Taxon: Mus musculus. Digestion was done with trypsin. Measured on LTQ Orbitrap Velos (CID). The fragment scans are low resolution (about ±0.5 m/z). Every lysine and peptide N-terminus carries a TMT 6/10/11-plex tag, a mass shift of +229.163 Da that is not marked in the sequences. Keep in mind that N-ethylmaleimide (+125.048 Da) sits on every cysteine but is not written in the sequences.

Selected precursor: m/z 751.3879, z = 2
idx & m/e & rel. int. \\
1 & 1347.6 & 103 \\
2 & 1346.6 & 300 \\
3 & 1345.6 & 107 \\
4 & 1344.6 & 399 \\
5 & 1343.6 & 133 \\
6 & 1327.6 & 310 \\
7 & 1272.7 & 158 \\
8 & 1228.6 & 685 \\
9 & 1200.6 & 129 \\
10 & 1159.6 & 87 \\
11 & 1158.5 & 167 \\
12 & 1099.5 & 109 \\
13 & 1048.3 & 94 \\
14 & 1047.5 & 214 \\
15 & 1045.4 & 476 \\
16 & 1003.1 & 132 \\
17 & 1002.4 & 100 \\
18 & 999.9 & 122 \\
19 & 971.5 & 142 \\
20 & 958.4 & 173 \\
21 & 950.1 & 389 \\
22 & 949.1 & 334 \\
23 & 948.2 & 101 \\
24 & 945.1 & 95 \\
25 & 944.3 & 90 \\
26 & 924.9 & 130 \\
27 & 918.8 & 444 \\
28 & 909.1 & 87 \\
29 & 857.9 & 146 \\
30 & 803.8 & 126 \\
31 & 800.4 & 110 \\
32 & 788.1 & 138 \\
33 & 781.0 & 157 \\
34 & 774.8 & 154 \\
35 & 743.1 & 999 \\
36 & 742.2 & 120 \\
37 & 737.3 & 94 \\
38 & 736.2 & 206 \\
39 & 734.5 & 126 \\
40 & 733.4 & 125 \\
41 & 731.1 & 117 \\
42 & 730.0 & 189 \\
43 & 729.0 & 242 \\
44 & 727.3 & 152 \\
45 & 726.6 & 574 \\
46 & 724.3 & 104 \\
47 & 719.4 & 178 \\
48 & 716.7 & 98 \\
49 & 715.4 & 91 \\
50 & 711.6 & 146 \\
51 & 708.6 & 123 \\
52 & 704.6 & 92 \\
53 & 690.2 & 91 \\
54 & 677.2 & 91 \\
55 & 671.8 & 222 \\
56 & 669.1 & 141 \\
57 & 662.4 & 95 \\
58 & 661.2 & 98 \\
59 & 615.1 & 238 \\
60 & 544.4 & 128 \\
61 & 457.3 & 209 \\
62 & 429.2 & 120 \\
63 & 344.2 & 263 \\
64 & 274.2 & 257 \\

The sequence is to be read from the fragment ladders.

The precursor appears at m/z 751.3879 with charge 2+; its neutral mass is 1500.761 Da.

y series (read from the C-terminus; start 19.018, water plus a proton):
y2 274.2: +255.2 = perhaps R + V (order unknown)
y ion 958.4: +684.2 = a stretch that the mass alone does not identify
y ion 1045.4: +87.0 = S
y ion 1158.5: +113.1 = L/I
The gap from the last y ion to the whole peptide (MH+) is 343.3, which corresponds to N with the terminal +229.16

Reading from the N-terminal end, the b series starts at a proton (1.007):
b1 344.2: +343.2 = N with the terminal +229.16
b2 457.3: +113.1 = L/I
b3 544.4: +87.1 = S
b ion 971.5: +427.1 = a stretch that the mass alone does not identify
b ion 1099.5: +128.0 = Q
b ion 1228.6: +129.1 = E
b ion 1327.6: +99.0 = V
End of the b ladder to MH+ - H2O: 156.2 = R

These singly charged ions give only part of the sequence: NLS{427.1}QEVR. Any L could be I.

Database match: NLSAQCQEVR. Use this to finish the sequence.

427.1 Da is AQC[Nethylmaleimide], whose residues add up to 427.153.
The whole peptide comes to 1500.756 Da, against 1500.761 measured.

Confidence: 99%
Fragment matches: 274.2 (y2) | 958.4 (y7) | 1045.4 (y8) | 1158.5 (y9) | 344.2 (b1) | 457.3 (b2) | 544.4 (b3) | 971.5 (b6) | 1099.5 (b7) | 1228.6 (b8) | 1327.6 (b9) | 429.2 (a2) | 715.4 (a5) | 1159.6 (y9 isotope)